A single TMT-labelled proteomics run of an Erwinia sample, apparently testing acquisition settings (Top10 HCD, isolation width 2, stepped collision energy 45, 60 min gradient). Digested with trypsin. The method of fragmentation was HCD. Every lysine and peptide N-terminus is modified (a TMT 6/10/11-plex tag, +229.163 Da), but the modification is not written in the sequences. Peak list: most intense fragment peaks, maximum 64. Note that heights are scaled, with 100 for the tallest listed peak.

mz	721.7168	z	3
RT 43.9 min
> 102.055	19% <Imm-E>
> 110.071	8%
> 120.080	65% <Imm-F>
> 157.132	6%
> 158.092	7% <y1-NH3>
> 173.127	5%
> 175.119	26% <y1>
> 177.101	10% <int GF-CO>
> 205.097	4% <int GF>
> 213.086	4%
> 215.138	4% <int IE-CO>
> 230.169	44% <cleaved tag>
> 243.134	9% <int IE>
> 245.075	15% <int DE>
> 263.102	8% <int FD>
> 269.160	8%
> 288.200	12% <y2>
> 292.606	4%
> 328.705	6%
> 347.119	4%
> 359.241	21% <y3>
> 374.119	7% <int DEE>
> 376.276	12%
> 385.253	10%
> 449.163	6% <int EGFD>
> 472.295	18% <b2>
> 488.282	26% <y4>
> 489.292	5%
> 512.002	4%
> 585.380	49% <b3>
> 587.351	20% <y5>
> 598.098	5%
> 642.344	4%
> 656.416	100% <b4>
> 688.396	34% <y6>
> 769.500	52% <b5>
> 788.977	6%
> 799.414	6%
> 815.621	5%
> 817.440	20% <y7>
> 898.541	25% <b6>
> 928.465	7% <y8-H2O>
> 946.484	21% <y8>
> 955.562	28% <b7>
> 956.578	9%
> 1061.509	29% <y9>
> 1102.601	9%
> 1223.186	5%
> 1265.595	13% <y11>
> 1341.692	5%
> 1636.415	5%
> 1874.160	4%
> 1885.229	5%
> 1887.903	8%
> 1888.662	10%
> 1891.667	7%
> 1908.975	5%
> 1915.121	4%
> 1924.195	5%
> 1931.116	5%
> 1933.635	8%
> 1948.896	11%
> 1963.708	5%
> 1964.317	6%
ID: ELLAIEGFDEETVEALR, 0.90
Mods: only the fixed ones; Calculated mass: 2162.1310 Da; Precursor error: -1.1 ppm; Share of listed intensity explained: 76%; Bonds covered: 15 of 16; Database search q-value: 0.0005; Observed mass: 2162.129 Da